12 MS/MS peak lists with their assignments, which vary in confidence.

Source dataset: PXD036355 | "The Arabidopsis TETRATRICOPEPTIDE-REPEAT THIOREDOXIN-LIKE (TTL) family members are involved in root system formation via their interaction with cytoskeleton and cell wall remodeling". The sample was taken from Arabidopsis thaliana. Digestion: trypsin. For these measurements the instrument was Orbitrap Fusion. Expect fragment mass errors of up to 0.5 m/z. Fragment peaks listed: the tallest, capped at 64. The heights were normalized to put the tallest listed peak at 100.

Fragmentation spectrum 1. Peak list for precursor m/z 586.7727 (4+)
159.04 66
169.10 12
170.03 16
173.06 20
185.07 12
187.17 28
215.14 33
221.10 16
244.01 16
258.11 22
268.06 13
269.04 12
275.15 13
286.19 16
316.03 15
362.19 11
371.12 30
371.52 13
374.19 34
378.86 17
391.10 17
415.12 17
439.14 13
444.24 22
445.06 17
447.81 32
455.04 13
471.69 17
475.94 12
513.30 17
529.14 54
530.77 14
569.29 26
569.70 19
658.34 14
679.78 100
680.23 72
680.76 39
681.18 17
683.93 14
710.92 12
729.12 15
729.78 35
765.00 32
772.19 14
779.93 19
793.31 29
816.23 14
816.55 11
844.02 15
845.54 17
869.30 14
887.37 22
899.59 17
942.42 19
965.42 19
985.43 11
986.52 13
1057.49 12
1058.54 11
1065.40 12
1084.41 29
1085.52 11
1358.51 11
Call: LTAEGGETGAVWDDGSH[Carbamidomethyl]DDVKK - 40%; alternatively LTAEGGETGAVWDDGSHD[Carbamidomethyl]DVKK - 15%; alternatively LTAEGGETGAVWDDGSHDD[Carbamidomethyl]VKK - 15%
The doubt is over which residue is modified.
Identified fragments, taking the likeliest candidate:
W immonium	159.04
a2+	187.17
b2+	215.14
a3+ or y2-NH3+	258.11
b3-H2O+	268.06
y2+	275.15
b3+	286.19
y3+	374.19
b4+	415.12
a5+ or b10++	444.24
y8++	471.69
b6+	529.14
b7+	658.34
y11++	679.78
y20+++	710.92
y12++	729.78
y13++	765.00
y14++	793.31
b9+	816.23
y15++	844.02
b10-H2O+	869.30
b10+	887.37
y8+	942.42
y18++	965.42
b11+	986.52
y9+	1057.49
y20++	1065.40
y11+	1358.51

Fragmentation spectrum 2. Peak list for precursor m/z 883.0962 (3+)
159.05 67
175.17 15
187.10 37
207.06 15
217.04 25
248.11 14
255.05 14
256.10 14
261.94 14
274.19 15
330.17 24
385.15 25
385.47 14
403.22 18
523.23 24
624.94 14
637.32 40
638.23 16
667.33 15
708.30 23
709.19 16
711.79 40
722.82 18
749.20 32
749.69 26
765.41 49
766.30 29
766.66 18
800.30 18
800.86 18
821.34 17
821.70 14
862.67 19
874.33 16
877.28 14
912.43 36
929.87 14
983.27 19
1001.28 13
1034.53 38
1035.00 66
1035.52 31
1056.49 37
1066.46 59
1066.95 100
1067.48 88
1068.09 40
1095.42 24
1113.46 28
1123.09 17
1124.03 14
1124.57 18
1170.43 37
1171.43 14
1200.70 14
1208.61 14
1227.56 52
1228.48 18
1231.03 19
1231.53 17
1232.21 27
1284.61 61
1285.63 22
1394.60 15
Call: SVSELPIM[Oxidation]HQDWLNGKEFK[Carbamidomethyl]C[Carbamidomethyl]R - 55%; alternatively SVSELPIMHQDW[Oxidation]LNGKEFK[Carbamidomethyl]C[Carbamidomethyl]R - 5%; alternatively SVSELPIM[Oxidation]HQDWLNGK[Carbamidomethyl]EFKC[Carbamidomethyl]R - 5%
The doubt is over which residue is modified.
Identified fragments, taking the likeliest candidate:
W immonium	159.05
y1+	175.17
b2+	187.10
b3-H2O+	256.10
b3+	274.19
b4-H2O+	385.15
b4+	403.22
y4+	667.33
b7-H2O+	708.30
y17+++	749.20
y19+++	821.34
b15++	862.67
precursor-H2O+++	877.28
y16++	1066.95
y8+	1095.42
y17++	1123.09
y9+	1208.61
y19++	1231.03
y10+	1394.60

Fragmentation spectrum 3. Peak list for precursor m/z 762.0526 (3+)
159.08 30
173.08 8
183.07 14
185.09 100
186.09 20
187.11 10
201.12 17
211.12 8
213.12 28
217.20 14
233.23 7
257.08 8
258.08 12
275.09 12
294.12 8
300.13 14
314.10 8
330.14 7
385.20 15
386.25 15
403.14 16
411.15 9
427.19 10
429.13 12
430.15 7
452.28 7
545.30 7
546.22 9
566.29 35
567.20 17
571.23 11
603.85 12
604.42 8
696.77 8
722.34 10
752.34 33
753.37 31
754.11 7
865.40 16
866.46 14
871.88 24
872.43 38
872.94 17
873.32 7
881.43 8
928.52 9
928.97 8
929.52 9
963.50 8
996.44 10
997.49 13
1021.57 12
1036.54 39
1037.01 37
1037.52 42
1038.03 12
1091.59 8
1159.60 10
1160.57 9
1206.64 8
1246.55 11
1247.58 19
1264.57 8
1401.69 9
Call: [Delta:H(2)C(2)]-SVSELPIMHQDWLNGKEFK - 75%
Identified fragments:
W immonium	159.08
a2+	185.09
b2+	213.12
y2+	294.12
b3+	300.13
b4-H2O+	411.15
b4+	429.13
y6+	722.34
b7+	752.34
b8-H2O+	865.40
y14++	872.43
y15++	928.52
b17++	996.44
y8+	1021.57
y17++	1036.54
b11-NH3+ or y10-H2O+	1246.55
y10-NH3+	1247.58
y10+	1264.57
y11+	1401.69

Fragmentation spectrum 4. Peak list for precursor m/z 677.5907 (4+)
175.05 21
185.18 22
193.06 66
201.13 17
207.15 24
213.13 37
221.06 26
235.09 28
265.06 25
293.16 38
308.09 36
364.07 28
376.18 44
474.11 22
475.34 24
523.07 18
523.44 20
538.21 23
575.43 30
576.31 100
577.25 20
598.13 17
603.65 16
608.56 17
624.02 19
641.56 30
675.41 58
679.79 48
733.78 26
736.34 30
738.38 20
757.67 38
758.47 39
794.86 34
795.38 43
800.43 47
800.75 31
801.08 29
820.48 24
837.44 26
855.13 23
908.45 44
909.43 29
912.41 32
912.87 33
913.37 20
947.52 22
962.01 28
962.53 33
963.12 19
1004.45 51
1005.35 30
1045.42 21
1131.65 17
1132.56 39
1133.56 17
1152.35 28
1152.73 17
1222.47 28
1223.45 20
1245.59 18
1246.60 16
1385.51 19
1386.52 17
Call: SGYEAYLVTHN[Deamidated]LLISHAEAVEAYR - 80%
Identified fragments:
y1+	175.05
b3+	308.09
y9++	523.44
y4+	538.21
y15+++	575.43
b12++	675.41
y12++ or y18+++	679.79
y13++	736.34
y21+++	800.75
y7-NH3+	820.48
y7+	837.44
y8+	908.45
y8+ isotope	909.43
y16++	912.87
y17++	962.53
y9+	1045.42
y10+	1132.56
y10+ isotope	1133.56
y11+	1245.59
y11+ isotope	1246.60

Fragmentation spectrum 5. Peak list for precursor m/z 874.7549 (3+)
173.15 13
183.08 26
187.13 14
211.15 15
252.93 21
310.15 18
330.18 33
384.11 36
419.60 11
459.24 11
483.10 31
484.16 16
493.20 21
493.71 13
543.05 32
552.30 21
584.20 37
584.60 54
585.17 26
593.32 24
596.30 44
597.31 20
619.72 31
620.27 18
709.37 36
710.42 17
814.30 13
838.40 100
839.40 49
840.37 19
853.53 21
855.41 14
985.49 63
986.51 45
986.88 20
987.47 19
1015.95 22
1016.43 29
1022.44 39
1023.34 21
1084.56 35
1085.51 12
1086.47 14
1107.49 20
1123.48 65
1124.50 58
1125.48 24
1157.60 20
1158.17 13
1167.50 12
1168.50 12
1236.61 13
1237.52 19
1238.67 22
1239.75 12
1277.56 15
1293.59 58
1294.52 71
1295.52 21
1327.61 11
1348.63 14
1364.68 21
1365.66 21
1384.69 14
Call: DHMVLLEFVTAAGITH[Oxidation]GM[Oxidation]DELYK - 70%
Identified fragments:
y2+	310.15
b3+	384.11
b4+	483.10
b8++	493.20
b9++	543.05
y4+	552.30
b16+++	584.60
b10++	593.32
b5+	596.30
b5+ isotope	597.31
y10++ or b11-H2O++	619.72
b6+	709.37
b6+ isotope	710.42
y6+	814.30
b7+	838.40
b7+ isotope	839.40
b8+	985.49
b8+ isotope	986.51
b9+	1084.56
b9+ isotope	1085.51
y9-H2O+	1107.49
y9+	1125.48
b10-H2O+	1167.50
y11-H2O+	1277.56
b12+	1327.61
y12-H2O+	1348.63
b13+	1384.69

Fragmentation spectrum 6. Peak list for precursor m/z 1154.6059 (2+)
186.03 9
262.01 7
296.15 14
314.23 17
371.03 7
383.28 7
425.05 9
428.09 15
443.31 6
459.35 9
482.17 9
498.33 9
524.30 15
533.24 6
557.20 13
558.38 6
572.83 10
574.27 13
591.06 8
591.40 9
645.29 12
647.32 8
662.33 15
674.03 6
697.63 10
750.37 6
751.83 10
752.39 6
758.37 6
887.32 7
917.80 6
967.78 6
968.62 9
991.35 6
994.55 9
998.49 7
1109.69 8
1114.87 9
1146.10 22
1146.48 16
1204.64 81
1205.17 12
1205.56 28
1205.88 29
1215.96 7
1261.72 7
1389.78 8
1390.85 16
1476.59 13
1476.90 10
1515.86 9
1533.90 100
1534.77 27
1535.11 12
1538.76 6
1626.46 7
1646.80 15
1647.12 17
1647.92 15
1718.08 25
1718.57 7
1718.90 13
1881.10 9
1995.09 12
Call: NAQNYAIGSK[Carbamidomethyl]PLTAALNVYSR - 75%
Identified fragments:
b2+	186.03
y2+	262.01
b3-H2O+	296.15
b3+	314.23
y3+	425.05
b4+	428.09
y4+	524.30
b5-NH3+	574.27
b5+	591.40
b6-NH3+	645.29
b6+	662.33
b7-NH3+	758.37
y9+	994.55
y18++	998.49
precursor-NH3++	1146.48
y11+	1204.64
y12+	1389.78
y13+	1476.59
y14-H2O+	1515.86
y14+	1533.90
y14+ isotope	1534.77
y15+	1647.12
y15+ isotope	1647.92
y16+	1718.08
y17+	1881.10
y18+	1995.09

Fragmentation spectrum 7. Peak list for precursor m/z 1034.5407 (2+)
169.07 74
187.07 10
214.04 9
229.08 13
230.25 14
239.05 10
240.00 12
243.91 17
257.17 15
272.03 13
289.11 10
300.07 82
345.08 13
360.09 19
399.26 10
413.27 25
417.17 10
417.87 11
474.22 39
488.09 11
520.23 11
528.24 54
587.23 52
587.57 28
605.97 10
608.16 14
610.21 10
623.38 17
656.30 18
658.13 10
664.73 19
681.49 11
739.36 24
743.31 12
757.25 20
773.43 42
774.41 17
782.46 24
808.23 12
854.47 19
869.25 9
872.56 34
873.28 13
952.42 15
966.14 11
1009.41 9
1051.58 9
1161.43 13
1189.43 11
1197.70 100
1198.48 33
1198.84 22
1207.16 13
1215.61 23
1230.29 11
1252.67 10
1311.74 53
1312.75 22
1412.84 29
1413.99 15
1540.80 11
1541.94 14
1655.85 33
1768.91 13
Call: [Delta:H(2)C(2)]-AAMLDQTNPEVVSVLNNVK - 90%
Identified fragments:
b2+	169.07
a3+	272.03
b3+	300.07
y3+	360.09
b4+	413.27
y4+	474.22
b5+	528.24
y5+	587.23
b6+	656.30
b7-H2O+	739.36
b7+	757.25
y7+	773.43
y7+ isotope	774.41
y8-H2O+ or b8-NH3+	854.47
y8+	872.56
y11+	1197.70
y12+	1311.74
y12+ isotope	1312.75
y13+	1412.84
y13+ isotope	1413.99
y14+	1540.80
y15+	1655.85
y16+	1768.91

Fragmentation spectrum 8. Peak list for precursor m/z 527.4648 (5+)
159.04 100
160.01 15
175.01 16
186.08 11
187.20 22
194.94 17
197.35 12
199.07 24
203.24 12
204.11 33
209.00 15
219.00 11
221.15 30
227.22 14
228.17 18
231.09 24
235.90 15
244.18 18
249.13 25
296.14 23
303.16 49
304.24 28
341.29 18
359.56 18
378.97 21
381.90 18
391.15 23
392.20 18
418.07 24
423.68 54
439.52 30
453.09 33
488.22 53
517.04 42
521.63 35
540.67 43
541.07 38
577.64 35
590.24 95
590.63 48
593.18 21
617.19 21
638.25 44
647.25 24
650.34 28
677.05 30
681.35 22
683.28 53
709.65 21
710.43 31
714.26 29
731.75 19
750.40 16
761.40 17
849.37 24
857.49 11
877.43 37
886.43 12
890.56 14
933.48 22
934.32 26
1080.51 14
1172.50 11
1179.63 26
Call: VKHW[Oxidation]ITFNEPWVFSHAGYDVGK - 65%; alternatively VKH[Oxidation]WITFNEPWVFSHAGYDVGK - 10%
The doubt is over which residue is modified.
Identified fragments, taking the likeliest candidate:
W immonium	159.04
y2-H2O+	186.08
y2+	204.11
b2+	228.17
y3+	303.16
b6++	391.15
y4+	418.07
y13+++	488.22
b8++	521.63
y10++	540.67
y11++	590.24
y6+	638.25
y12++	683.28
y13++	731.75
y9+	933.48
y10+	1080.51
y11+	1179.63

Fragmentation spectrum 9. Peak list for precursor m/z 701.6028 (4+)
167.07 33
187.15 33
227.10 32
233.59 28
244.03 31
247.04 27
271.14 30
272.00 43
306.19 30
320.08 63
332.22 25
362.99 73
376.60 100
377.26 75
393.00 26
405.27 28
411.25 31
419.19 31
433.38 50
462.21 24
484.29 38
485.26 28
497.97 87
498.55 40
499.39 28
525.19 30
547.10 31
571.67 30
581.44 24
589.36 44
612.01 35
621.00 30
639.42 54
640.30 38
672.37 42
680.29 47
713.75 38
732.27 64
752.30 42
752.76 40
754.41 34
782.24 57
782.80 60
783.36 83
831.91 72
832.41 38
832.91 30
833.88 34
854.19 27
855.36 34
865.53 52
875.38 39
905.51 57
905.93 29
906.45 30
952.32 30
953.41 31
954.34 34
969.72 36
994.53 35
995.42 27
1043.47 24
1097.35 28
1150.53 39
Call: RDHMVLLEFVTAAGITH[Carbamidomethyl]GMDELYK - 35%; alternatively RDHMVLLEFVTAAGITHGMDELYK[Carbamidomethyl] - 20%; alternatively RDHMVLLEFVTAAGITHGM[Carbamidomethyl]DELYK - 5%; alternatively RDHMVLLEFVTAAGITHGMDE[Carbamidomethyl]LYK - 5%
The doubt is over which residue is modified.
Identified fragments, taking the likeliest candidate:
a2+	244.03
b2+	272.00
y3-H2O+	405.27
b7++	433.38
b8++	497.97
b9++	571.67
b10++	621.00
b5+	639.42
y13++	732.27
b6+	752.30
y14++	782.80
y15++	831.91
y7+	855.36
b7+	865.53
y16++	905.51
b8+	994.53
b8+ isotope	995.42
y9+	1150.53

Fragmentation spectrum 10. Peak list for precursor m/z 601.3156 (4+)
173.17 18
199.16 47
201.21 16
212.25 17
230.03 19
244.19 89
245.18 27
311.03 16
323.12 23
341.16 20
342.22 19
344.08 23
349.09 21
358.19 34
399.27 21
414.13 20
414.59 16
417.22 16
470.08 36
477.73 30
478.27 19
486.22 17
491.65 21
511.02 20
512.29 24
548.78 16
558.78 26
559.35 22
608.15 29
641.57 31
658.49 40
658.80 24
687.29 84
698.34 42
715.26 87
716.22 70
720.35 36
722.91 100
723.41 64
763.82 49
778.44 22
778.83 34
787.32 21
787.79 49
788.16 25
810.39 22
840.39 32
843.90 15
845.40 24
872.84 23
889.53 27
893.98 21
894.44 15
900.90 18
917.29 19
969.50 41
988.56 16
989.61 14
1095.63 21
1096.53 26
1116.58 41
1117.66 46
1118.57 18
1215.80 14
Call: [Carbamidomethyl]-IIGFHGFAGNHVNSIGAYFVPK - 45%; alternatively IIGFH[Carbamidomethyl]GFAGNHVNSIGAYFVPK - 25%
The doubt is over which residue is modified.
Identified fragments, taking the likeliest candidate:
y2+	244.19
b3-H2O+	323.12
b3+	341.16
y13++	723.41
y15++	787.79
b16++	840.39
y17++	889.53
y8+	894.44
y10+	1095.63
y21++	1116.58

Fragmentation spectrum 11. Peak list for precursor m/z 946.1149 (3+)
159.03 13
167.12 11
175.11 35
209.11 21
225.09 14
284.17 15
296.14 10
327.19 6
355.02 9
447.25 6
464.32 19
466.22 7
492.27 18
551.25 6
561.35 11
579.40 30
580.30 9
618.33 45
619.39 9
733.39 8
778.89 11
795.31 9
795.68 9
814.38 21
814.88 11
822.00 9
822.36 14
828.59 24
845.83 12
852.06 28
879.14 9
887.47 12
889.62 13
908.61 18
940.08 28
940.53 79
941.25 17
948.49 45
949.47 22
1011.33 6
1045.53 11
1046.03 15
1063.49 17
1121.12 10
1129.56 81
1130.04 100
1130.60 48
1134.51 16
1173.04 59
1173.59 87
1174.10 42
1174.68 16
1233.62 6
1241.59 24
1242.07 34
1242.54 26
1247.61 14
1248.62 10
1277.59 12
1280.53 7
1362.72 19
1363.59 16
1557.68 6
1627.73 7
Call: IGIAHSPAWFEAH[Carbamidomethyl]DLADSQDGASIDR - 70%
Identified fragments:
W immonium	159.03
y1+	175.11
b3+	284.17
a4+	327.19
a5+	464.32
b5+	492.27
y5+	561.35
b6+	579.40
b6+ isotope	580.30
y6+	618.33
y6+ isotope	619.39
y7+	733.39
y14++	778.89
b14++	795.68
y15++	814.38
b15++ or y23+++	852.06
y16++	879.14
b16++	887.47
y24+++	889.62
y25+++	908.61
precursor-H2O+++	940.53
y9+	948.49
y9+ isotope	949.47
y18++	1045.53
y10+	1063.49
y20++	1129.56
y11+	1134.51
y21++	1173.04
y22++	1241.59
y12+	1247.61
y12+ isotope	1248.62
b12+	1280.53
y13+	1362.72
y13+ isotope	1363.59
y15+	1627.73

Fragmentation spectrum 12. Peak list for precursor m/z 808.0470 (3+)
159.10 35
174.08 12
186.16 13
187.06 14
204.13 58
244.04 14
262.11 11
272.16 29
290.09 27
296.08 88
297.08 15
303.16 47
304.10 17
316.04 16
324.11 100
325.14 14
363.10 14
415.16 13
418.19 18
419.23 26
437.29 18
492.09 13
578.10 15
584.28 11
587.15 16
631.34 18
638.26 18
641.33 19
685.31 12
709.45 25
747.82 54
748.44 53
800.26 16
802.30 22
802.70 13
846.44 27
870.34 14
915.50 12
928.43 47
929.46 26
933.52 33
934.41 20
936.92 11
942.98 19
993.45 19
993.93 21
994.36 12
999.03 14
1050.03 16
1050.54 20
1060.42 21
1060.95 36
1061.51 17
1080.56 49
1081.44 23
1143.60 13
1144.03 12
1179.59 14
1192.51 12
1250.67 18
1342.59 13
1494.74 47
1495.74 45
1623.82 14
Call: HWITFNEPW[Dioxidation]VFSHAGYDVGK - 90%
Identified fragments:
W immonium	159.10
y2-H2O+	186.16
y2-NH3+	187.06
y2+	204.13
a2+	296.08
y3+	303.16
b2+	324.11
y4+	418.19
b3-H2O+	419.23
b3+	437.29
y6+	638.26
b5+	685.31
y7+	709.45
y13++	747.82
precursor-H2O+++	802.30
y8+	846.44
y9-H2O+	915.50
b7+	928.43
b7+ isotope	929.46
y9+	933.52
y9+ isotope	934.41
y16++	942.98
y17++	993.45
y18++	1050.03
b17++	1060.95
y10+	1080.56
y10+ isotope	1081.44
y11+	1179.59
b10+	1342.59
y13+	1494.74
y13+ isotope	1495.74
y14+	1623.82